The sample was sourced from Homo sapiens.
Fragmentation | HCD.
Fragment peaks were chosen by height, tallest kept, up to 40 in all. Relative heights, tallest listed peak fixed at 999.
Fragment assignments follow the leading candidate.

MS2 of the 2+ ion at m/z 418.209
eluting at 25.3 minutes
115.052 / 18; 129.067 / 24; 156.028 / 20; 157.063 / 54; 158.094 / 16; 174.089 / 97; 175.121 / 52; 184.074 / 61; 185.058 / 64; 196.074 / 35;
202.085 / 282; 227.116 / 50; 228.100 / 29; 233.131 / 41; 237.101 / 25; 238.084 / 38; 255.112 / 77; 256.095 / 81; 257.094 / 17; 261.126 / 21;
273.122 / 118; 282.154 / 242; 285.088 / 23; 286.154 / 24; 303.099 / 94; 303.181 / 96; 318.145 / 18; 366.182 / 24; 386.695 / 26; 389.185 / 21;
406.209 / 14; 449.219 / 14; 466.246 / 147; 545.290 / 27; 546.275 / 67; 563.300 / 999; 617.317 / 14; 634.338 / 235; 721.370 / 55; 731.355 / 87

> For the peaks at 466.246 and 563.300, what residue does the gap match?
Gap of 97.054 observed, consistent with residue mass 97.053 for proline (P).

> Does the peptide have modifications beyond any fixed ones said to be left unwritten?
Modifications to report: none.

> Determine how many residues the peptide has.
It contains 8 residues.

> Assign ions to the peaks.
{"175.121": "y1 +R", "303.181": "y3 +GA", "466.246": "y4 +Y", "563.300": "y5 +P", "282.154": "y5²⁺", "634.338": "y6 +A", "721.370": "y7 +S", "202.085": "b2 +NS", "273.122": "b3 +A", "158.094": "y1-NH3", "286.154": "y3-NH3", "449.219": "y4-NH3", "546.275": "y5-NH3", "617.317": "y6-NH3", "184.074": "b2-H2O", "185.058": "b2-NH3", "255.112": "b3-H2O", "256.095": "b3-NH3", "174.089": "a2", "129.067": "internal GA", "233.131": "internal PY-CO", "261.126": "internal PY", "389.185": "internal APYG"}

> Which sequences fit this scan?
NSAPYGAR, 0.99

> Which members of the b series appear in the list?
b2 and b3.

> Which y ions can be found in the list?
y1, y3, y4, y5, y6 and y7.

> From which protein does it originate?
Fructose-1,6-bisphosphatase 1 (FBP1, P09467), residues 237 to 244.